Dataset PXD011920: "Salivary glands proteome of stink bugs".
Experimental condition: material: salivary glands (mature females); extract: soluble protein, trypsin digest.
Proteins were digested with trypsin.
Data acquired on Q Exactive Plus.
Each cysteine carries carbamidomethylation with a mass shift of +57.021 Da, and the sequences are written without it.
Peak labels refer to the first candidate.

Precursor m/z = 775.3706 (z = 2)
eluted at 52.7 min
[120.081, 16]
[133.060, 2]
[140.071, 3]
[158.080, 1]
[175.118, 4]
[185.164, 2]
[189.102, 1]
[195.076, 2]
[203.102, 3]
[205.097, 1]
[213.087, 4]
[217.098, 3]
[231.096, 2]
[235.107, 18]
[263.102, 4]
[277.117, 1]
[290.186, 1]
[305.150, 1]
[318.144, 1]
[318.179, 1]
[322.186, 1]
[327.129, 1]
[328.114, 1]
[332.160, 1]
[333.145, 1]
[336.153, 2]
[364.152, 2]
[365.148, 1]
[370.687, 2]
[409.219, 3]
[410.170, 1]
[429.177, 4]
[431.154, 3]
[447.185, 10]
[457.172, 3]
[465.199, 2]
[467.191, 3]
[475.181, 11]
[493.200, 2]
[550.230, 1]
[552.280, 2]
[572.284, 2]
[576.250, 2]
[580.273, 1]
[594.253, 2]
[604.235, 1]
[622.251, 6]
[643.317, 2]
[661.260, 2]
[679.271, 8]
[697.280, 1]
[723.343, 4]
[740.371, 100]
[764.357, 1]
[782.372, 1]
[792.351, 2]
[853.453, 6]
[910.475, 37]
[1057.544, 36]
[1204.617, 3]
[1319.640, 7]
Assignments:
175.118: y1
322.186: y2
409.219: y3
572.284: y4
643.317: y5
740.371: y6
370.687: y6(2+)
853.453: y7
910.475: y8
1057.544: y9
1204.617: y10
1319.640: y11
231.096: b2
697.280: b6
723.343: y6-NH3
213.087: b2-H2O
328.114: b3-H2O
475.181: b4-H2O
622.251: b5-H2O
679.271: b6-H2O
792.351: b7-H2O
203.102: a2
205.097: int(FG)
235.107: int(AY)
263.102: int(N[+0.9840]F)
318.179: int(FGI)
332.160: int(PAY)
364.152: int(TN[+0.9840]F)
410.170: int(N[+0.9840]FF)
467.191: int(N[+0.9840]FFG)
120.081: Imm-F
Possible identities:
  ETN[+0.9840]FFGIPAYSFR (secure)
Mods: deamidation on N3
Calculated monoisotopic mass: 1548.7249 Da
Error: +1.1 ppm
Cleavages seen: 11 of 12
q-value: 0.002